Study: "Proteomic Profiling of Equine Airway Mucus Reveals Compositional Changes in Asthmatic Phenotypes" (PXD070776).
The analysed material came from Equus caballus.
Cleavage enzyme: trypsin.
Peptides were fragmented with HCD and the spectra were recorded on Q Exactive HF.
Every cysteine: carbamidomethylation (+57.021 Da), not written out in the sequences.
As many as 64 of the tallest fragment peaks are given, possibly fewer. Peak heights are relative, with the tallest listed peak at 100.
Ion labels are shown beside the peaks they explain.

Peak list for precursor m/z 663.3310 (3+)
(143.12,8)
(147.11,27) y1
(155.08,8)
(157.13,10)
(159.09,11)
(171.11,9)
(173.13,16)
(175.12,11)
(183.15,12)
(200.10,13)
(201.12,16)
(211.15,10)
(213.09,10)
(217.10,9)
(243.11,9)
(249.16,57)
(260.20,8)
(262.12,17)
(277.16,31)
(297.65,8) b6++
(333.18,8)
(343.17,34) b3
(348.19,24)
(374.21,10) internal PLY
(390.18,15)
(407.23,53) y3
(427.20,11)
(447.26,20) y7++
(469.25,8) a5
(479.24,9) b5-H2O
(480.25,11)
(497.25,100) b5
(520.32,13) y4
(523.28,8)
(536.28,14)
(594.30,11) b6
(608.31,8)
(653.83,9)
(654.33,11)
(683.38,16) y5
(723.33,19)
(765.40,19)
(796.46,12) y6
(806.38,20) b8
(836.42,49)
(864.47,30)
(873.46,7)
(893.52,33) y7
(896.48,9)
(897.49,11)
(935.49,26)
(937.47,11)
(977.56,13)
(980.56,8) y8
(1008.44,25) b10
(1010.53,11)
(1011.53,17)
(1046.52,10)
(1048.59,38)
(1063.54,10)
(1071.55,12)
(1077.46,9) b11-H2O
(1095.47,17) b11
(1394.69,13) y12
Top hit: RGEPGPPDSDSPLYLPYK (0.99)
PTMs: none
Matched intensity: 40%
Cleavages seen: 11 of 17
From protein: Ribosome-binding protein 1 (RRBP1, F7D6P8)
Residues: 655-672
Protein's organism: Equus caballus
Precursor neutral mass: 1986.971 Da
Stretches of unproven order: R1-E3, P4-G5, P7-D8, S9-D10, P16-Y17